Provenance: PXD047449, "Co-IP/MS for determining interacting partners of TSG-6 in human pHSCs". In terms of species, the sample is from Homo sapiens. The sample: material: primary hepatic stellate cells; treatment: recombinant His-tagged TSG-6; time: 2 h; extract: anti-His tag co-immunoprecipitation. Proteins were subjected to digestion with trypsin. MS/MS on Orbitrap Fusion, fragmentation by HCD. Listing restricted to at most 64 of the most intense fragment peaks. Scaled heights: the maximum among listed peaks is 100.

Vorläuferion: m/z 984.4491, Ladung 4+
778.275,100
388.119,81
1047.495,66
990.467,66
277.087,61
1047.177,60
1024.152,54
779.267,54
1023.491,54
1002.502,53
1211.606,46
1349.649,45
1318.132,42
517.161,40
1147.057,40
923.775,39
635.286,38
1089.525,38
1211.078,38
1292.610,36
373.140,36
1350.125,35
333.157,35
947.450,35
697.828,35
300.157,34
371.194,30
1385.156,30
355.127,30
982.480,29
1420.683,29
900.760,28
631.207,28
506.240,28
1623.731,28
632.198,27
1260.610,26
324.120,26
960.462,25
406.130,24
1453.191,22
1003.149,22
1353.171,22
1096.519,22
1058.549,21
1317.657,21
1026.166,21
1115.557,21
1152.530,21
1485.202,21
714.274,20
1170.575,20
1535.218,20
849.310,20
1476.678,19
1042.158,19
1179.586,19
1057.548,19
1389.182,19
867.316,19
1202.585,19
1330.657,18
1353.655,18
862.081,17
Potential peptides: {"EM(ox)EENFAVEAANYQDTIGRLQDEIQNM(ox)KEEMAR": 0.98}
Modifications: oxidation on M2 and oxidation on M27
Elemental formula: C162H256N46O62S3
Theoretical neutral mass: 3933.7455 Da
Mass error: +5.5 ppm
Bonds covered: 17 of 32
Source protein: Vimentin (VIM, P08670)
Location: 346-378
Organism: Homo sapiens
Measured neutral mass: 3933.767 Da
Order not shown by the fragments: E1-M2, E4-F6, T16-I17, G18-D22, E23-I24, Q25-K28, E30-R33
Identified fragments:
m/z 277.087: b2
m/z 300.157: internal AVE
m/z 333.157: internal NFA
m/z 355.127: internal EEN-H2O
m/z 371.194: internal EIQ
m/z 373.140: internal EEN
m/z 388.119: b3-H2O
m/z 406.130: b3
m/z 506.240: y4
m/z 517.161: b4-H2O
m/z 631.207: b5-H2O
m/z 632.198: b5-NH3
m/z 635.286: y5
m/z 697.828: y11(2+)
m/z 778.275: b6-H2O
m/z 779.267: b6-NH3
m/z 849.310: b7-H2O
m/z 862.081: y21(3+)
m/z 867.316: b7
m/z 923.775: y23(3+)
m/z 947.450: y24(3+)
m/z 960.462: y8-CH4SO
m/z 982.480: y16(2+)
m/z 990.467: y25(3+)
m/z 1023.491: y26(3+)
m/z 1047.177: y27(3+)
m/z 1057.548: y18-CH4SO(2+)
m/z 1089.525: y18(2+)
m/z 1147.057: y19(2+)
m/z 1152.530: y9
m/z 1202.585: y20-NH3(2+)
m/z 1211.078: y20(2+)
m/z 1260.610: y21-CH4SO(2+)
m/z 1292.610: y21(2+)
m/z 1330.657: y11-CH4SO
m/z 1349.649: y22(2+)
m/z 1385.156: y23(2+)
m/z 1420.683: y24(2+)
m/z 1453.191: y25-CH4SO(2+)
m/z 1476.678: y25-NH3(2+)
m/z 1485.202: y25(2+)